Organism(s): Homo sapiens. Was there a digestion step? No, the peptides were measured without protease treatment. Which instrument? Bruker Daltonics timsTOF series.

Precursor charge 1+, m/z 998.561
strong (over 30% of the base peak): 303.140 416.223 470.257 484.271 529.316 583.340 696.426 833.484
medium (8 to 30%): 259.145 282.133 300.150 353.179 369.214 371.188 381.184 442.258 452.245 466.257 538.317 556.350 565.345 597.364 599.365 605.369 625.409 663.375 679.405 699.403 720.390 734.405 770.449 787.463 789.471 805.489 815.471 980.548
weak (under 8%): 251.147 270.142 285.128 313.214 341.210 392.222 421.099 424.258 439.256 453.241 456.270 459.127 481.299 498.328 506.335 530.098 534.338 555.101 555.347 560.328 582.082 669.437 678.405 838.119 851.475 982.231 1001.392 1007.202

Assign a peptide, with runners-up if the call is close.
EVAAVLLHF
Posterior probability: 99%

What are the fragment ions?
- 251.15: int. LH
- 285.13: y_2-H2O+
- 300.15: b_3+
- 303.14: y_2+
- 341.21: int. VAAV
- 353.18: b_4-H2O+
- 371.19: b_4+
- 416.22: y_3+
- 442.26: a_5+
- 452.25: b_5-H2O+
- 453.24: b_5-H2O+ iso1
- 470.26: b_5+
- 529.32: y_4+
- 555.35: a_6+
- 565.35: b_6-H2O+
- 583.34: b_6+
- 678.41: b_7-H2O+
- 696.43: b_7+
- 699.40: y_6+
- 770.45: y_7+
- 805.49: a_8+
- 815.47: b_8-H2O+
- 833.48: b_8+
- 980.55: precursor-H2O+

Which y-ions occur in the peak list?
y2, y3, y4, y6 and y7.

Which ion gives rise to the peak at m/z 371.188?
What appears at m/z 371.188 is b_4+, namely the first 4 residues (EVAA), charge 1+.